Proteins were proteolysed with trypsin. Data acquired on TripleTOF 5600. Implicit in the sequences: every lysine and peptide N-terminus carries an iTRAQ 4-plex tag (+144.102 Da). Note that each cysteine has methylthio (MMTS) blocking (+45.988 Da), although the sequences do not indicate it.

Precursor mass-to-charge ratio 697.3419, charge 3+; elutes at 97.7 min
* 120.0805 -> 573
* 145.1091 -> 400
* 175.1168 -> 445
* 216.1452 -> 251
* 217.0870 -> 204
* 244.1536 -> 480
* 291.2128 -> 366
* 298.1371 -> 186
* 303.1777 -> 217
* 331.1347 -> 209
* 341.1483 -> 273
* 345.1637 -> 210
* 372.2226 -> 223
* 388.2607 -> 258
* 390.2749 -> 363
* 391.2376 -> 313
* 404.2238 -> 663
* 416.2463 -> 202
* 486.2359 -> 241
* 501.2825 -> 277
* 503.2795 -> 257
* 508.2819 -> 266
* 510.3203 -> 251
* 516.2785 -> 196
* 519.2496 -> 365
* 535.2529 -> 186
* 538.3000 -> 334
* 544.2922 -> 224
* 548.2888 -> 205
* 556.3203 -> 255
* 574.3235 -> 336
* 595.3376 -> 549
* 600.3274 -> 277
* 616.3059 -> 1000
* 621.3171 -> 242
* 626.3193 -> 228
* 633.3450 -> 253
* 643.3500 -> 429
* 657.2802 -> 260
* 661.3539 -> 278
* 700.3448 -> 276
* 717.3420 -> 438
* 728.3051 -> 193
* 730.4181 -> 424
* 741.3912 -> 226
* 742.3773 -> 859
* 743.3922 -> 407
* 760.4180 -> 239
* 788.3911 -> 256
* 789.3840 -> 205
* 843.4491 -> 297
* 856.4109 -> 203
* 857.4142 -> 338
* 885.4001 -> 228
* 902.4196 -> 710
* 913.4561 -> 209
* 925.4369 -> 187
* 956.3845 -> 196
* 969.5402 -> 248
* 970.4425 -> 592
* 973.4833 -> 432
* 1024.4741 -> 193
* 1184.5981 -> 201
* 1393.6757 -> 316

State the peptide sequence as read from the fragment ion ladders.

Precursor m/z = 697.3419, charge = 3+, neutral mass = 2089.004 Da.

y ladder as read from the C-terminus, with water plus a proton (19.018) as the base:
y1 175.1168: +156.0990 = R
y2 303.1777: +128.0609 = Q
y3 404.2238: +101.0461 = T
y4 519.2496: +115.0258 = D
y5 616.3059: +97.0563 = P
y6 717.3420: +101.0361 = T
y7 788.3911: +71.0491 = A
y8 902.4196: +114.0285 = N
From the end of the y ladder to the whole peptide (MH+): 1187.59 = residues left unassigned

For the b series, read from the N-terminus and start from a proton (1.007):
b(n) 595.3376: +594.3303 = residues left unassigned
b(n) 742.3773: +147.0397 = M(+15.99)
b(n) 856.4109: +114.0336 = perhaps N, or G + G
b(n) 970.4425: +114.0316 = N

Between the cleavages of b 970.4425 and y 902.4196, by the precursor mass: 218.16 = residues left unassigned

These steps get as far as <594.3303>M[+15.9949]<114.0336>N<218.16>NATPDTQR, leaving the gaps open.

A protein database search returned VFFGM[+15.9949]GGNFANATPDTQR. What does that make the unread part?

594.3303 = [+144.1021]-VFFG (calculated 594.329)
114.0336 = GG (calculated 114.043)
218.16 = FA (calculated 218.106)
Calculated mass 2088.981 Da; observed 2089.004 Da.

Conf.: fairly confident
Peak labels: 616.3059 y5, 742.3773 b5, 902.4196 y8, 404.2238 y3, 970.4425 b8, 120.0805 imm F, 595.3376 b4, 175.1168 y1, 717.3420 y6, 973.4833 y9, 145.1091 tag ion, 519.2496 y4, 788.3911 y7, 510.3203 a3, 885.4001 y8-NH3, 303.1777 y2, 856.4109 b7